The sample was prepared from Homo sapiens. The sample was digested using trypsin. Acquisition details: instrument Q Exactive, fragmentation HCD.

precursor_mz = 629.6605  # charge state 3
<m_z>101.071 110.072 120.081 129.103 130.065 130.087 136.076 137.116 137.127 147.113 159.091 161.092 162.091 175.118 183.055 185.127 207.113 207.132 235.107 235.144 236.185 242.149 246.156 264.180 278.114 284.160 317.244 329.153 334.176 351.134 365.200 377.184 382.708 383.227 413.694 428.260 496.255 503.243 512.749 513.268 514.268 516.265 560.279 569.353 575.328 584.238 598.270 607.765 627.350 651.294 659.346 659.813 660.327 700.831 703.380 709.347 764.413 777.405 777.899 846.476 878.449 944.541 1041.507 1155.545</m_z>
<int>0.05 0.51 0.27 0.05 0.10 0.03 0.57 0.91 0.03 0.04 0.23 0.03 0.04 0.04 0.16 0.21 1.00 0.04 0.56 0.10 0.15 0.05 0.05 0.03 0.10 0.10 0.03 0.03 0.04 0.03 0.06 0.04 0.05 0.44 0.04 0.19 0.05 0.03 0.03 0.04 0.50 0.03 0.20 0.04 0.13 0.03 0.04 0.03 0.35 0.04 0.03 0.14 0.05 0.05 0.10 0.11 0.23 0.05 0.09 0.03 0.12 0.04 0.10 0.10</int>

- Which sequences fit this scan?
  SFVK[Label:13C(6)15N(2)]VYNYNHLMPTR[Label:13C(6)15N(4)] [firm]

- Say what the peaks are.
  Imm-H: 110.072
Imm-F: 120.081
Imm-Y: 136.076
y1: 185.127
a2: 207.113
b2: 235.107
internal VK[Label:13C(6)15N(2)]: 236.185
internal YN: 278.114
b3: 334.176
internal VYN: 377.184
y6^2: 382.708
y3: 383.227
y4-H2O: 496.255
y8-NH3^2: 512.749
y4: 514.268
b5: 569.353
y5: 627.350
y10-NH3^2: 651.294
y10^2: 659.813
y11-NH3^2: 700.831
y11^2: 709.347
y6: 764.413
y12^2: 777.405
y7: 878.449
y8: 1041.507
y9: 1155.545

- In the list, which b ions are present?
  b2, b3 and b5.

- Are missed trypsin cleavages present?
  No missed sites.